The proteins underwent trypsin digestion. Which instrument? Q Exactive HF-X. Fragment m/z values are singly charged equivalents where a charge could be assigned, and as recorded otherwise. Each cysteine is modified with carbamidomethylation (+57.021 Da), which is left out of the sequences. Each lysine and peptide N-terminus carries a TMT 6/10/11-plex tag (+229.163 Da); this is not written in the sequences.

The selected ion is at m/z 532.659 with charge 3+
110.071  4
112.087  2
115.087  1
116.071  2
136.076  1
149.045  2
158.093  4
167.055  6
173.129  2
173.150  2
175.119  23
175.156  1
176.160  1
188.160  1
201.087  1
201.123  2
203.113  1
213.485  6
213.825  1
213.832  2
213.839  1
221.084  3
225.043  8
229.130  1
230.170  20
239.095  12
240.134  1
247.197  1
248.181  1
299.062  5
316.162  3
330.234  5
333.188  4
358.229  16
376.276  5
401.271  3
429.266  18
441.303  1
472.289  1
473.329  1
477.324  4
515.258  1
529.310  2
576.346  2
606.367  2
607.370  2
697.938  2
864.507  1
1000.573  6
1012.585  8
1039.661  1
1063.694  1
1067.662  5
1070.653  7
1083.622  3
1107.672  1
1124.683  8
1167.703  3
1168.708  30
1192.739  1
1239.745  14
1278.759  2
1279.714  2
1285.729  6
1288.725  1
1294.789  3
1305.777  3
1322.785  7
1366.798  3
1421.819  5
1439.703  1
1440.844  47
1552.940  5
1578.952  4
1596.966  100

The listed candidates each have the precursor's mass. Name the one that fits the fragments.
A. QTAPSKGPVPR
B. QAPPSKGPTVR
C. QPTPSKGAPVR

Best fit: B
b and y ions matched to peaks: 2 for A, 10 for B and 4 for C.

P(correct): 0.99
Identified fragments: 175.119 y1 | 472.289 y4 | 529.310 y5 | 1070.653 y8 | 1167.703 y9 | 358.229 b1 | 429.266 b2 | 1067.662 b6 | 1124.683 b7 | 1322.785 b9 | 158.093 y1-NH3 | 330.234 a1 | 401.271 a2 | 1039.661 a6 | 1294.789 a9 | 112.087 immonium R-NH3 | 230.170 intact tag